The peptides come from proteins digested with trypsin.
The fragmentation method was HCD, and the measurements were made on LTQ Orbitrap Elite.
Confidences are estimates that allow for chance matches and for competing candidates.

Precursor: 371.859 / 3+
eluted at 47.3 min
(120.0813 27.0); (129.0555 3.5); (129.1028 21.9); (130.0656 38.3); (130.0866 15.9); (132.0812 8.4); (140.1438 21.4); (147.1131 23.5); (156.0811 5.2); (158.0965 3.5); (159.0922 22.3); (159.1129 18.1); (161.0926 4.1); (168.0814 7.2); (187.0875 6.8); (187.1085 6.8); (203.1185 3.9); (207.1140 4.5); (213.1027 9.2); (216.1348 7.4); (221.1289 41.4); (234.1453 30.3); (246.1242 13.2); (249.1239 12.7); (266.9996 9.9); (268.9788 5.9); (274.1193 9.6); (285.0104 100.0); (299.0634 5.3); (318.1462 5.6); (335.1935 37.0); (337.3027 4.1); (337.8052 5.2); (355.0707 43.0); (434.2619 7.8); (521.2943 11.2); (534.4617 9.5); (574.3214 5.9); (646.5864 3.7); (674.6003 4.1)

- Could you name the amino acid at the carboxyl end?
  That is lysine (K).

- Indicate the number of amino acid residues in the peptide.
  A total of 10 residues.

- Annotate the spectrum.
  147.1131 → y1
234.1453 → y2
335.1935 → y3
434.2619 → y4
521.2943 → y5
249.1239 → b2
129.1028 → y1-H2O
130.0866 → y1-NH3
216.1348 → y2-H2O
574.3214 → y6-H2O
318.1462 → b3-H2O
221.1289 → a2
120.0813 → Imm-F

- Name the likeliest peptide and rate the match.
  TFSWASVTSK
How sure: very strong

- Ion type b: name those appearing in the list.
  b2.

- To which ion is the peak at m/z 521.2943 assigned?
  The signal at m/z 521.2943 corresponds to y5, namely the last 5 residues (SVTSK), charge 1+.

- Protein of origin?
  Ras GTPase-activating protein-binding protein 1 (G3BP1, Q13283), residues 248 to 257.